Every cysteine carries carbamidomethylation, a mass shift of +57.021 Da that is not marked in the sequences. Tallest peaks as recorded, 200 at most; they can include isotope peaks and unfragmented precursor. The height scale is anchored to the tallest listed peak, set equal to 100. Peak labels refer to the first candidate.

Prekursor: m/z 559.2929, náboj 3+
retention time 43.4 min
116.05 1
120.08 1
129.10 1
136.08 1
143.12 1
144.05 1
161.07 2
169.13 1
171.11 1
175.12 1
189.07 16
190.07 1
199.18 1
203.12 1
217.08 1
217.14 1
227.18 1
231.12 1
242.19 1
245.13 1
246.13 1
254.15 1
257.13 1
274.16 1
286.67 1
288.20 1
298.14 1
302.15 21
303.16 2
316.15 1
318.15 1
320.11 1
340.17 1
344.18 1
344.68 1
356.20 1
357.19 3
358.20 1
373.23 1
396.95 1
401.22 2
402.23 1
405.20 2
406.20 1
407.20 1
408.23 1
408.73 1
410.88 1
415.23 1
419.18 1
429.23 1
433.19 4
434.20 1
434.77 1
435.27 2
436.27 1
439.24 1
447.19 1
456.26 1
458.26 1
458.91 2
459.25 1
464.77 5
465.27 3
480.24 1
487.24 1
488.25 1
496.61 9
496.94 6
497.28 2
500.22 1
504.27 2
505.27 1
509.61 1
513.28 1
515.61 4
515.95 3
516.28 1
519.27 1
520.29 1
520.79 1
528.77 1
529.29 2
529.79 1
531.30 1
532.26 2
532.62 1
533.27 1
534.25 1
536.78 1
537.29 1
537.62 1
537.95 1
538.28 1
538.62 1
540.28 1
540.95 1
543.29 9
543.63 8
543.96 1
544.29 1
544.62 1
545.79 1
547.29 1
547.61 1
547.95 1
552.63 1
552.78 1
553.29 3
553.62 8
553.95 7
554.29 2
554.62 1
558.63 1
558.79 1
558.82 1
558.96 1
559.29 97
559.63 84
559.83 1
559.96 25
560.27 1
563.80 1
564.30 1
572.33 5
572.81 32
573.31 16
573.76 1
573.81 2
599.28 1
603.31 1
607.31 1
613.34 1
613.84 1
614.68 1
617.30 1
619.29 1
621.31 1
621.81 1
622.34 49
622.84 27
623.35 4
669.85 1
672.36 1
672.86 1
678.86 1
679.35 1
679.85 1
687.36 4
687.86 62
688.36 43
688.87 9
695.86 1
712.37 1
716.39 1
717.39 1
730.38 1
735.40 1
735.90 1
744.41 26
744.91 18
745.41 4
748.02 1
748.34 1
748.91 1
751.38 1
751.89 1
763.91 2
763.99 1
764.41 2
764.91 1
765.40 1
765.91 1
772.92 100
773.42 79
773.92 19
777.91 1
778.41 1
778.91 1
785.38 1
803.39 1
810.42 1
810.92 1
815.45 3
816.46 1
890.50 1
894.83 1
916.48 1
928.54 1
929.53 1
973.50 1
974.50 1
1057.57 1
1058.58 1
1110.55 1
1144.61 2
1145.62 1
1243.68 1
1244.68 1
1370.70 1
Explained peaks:
- imm F, 120.08
- GL-CO internal, 143.12
- a2, 161.07
- GL internal, 171.11
- y1, 175.12
- b2, 189.07
- b2 isotope, 190.07
- MV-CO internal, 203.12
- SE internal, 217.08
- LM-CO internal, 217.14
- MV internal, 231.12
- LK internal, 242.19
- LM internal, 245.13
- LM internal isotope, 246.13
- a3, 274.16
- y4^2+, 286.67
- y2, 288.20
- VSE-H2O internal, 298.14
- b3, 302.15
- b3 isotope, 303.16
- VSE internal, 316.15
- MVS internal, 318.15
- y5^2+, 344.18
- y5^2+ isotope, 344.68
- GLMV internal, 401.22
- GLMV internal isotope, 402.23
- a4, 405.20
- a4 isotope, 406.20
- y6^2+, 408.23
- y6^2+ isotope, 408.73
- VSEL internal, 429.23
- b4, 433.19
- b4 isotope, 434.20
- y3, 435.27
- y3 isotope, 436.27
- MVSE internal, 447.19
- y7-NH3^2+, 456.26
- y11^3+, 458.91
- y11^3+ isotope, 459.25
- y7^2+, 464.77
- y7^2+ isotope, 465.27
- y12^3+, 496.61
- y12^3+ isotope, 496.94
- y12^3+ 2nd isotope, 497.28
- a5, 504.27
- a5 isotope, 505.27
- y13^3+, 515.61
- y13^3+ isotope, 515.95
- y13^3+ 2nd isotope, 516.28
- y8-H2O^2+, 520.29
- y8-H2O^2+ isotope, 520.79
- y8^2+, 529.29
- y8^2+ isotope, 529.79
- b5, 532.26
- b5 isotope, 533.27
- b10^2+, 552.78
- precursor-H2O^3+, 553.29
- precursor-NH3^3+, 553.62
- precursor-NH3^3+ isotope, 553.95
- precursor-NH3^3+ 2nd isotope, 554.29
- precursor-NH3^3+ 3rd isotope, 554.62
- precursor^3+, 559.29
- precursor^3+ isotope, 559.63
- precursor^3+ 2nd isotope, 559.96
- y9-H2O^2+, 563.80
- y9-H2O^2+ isotope, 564.30
- y4, 572.33
- y9^2+, 572.81
- y9^2+ isotope, 573.31
- y9^2+ 2nd isotope, 573.81
- y10-H2O^2+, 613.34
- y10-H2O^2+ isotope, 613.84
- b6, 619.29
- b11^2+, 621.31
- b11^2+ isotope, 621.81
- y10^2+, 622.34
- y10^2+ isotope, 622.84
- y10^2+ 2nd isotope, 623.35
- y11-H2O^2+, 678.86
- y11-H2O^2+ isotope, 679.35
- y11-H2O^2+ 2nd isotope, 679.85
- y5, 687.36
- y11^2+, 687.86
- y11^2+ isotope, 688.36
- y11^2+ 2nd isotope, 688.87
- y12-H2O^2+, 735.40
- y12^2+, 744.41
- y12^2+ isotope, 744.91
- y12^2+ 2nd isotope, 745.41
- b7, 748.34
- b13^2+, 751.38
- b13^2+ isotope, 751.89
- y13-H2O^2+, 763.91
- y13-H2O^2+ isotope, 764.41
- y13-H2O^2+ 2nd isotope, 764.91
- y13^2+, 772.92
- y13^2+ isotope, 773.42
- y13^2+ 2nd isotope, 773.92
- y6, 815.45
- y6 isotope, 816.46
- y7, 928.54
- y7 isotope, 929.53
- y8, 1057.57
- y8 isotope, 1058.58
- y9, 1144.61
- y9 isotope, 1145.62
- y10, 1243.68
- y10 isotope, 1244.68
Match: MGLMVSELKDHFLR 99%
PTMs: none
Calculated monoisotopic mass: 1674.8586 Da
Error: -1.0 ppm
Measured neutral mass: 1674.857 Da

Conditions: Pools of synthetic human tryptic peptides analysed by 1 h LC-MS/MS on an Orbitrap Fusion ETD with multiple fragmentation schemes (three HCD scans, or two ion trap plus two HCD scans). Sample details: run type: standard. Fragmentation technique: HCD. The sample consists of synthetic peptides.